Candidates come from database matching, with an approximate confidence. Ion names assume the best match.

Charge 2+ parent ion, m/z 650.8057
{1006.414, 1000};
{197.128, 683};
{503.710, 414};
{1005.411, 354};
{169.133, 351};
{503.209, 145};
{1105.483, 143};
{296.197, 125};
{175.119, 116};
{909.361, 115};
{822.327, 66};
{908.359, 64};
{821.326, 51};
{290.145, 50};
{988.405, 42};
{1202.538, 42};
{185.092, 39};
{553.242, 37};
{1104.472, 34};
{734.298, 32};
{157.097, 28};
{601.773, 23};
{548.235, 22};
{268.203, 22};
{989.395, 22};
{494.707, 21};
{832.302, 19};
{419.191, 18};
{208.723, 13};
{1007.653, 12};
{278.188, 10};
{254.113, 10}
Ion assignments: 197.128 = b2+; 1005.411 = y9+; 169.133 = a2+; 503.209 = y9++; 296.197 = b3+; 175.119 = y1+; 908.359 = y8+; 821.326 = y7+; 290.145 = y2+; 185.092 = internal-PS; 1104.472 = y10+; 734.298 = y6+; 157.097 = internal-PS-CO; 548.235 = y4+; 268.203 = a3+; 419.191 = y3+; 278.188 = b3-H2O+
Interpretation: VPVPSSGEEEDR - confident
Elemental formula: C53H85N15O23
Calculated monoisotopic mass: 1299.5943 Da
Precursor mass error: +2.0 ppm

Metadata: Sample species: Amycolatopsis mediterranei S699. Sample details: material: cells. The protein sample was treated with trypsin for digestion. Mass spectrometer: Q Exactive.